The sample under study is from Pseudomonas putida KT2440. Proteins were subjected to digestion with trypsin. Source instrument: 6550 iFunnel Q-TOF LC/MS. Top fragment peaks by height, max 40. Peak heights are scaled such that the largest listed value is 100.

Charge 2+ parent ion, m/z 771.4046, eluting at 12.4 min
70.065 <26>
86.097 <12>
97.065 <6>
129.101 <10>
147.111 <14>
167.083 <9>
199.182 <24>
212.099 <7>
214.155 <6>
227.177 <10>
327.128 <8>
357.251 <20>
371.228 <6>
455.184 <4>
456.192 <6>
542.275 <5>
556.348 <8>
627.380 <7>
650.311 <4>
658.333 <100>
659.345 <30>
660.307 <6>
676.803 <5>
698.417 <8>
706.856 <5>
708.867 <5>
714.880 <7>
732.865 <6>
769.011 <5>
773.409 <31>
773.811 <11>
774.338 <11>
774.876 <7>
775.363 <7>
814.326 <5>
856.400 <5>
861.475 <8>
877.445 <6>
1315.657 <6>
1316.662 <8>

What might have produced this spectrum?
LLPNDQYAAAQPIK [90%]

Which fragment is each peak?
P immonium = 70.07 | L/I immonium = 86.10 | y1-H2O+ = 129.10 | y1+ = 147.11 | a2+ = 199.18 | b2+ = 227.18 | int PND = 327.13 | y3+ = 357.25 | int PNDQ = 455.18 | y5+ = 556.35 | y6+ = 627.38 | y12++ = 658.33 | y7+ = 698.42 | y13++ = 714.88 | y8+ = 861.48 | y12+ = 1315.66 | y12+ 13C = 1316.66

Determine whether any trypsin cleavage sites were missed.
There are none.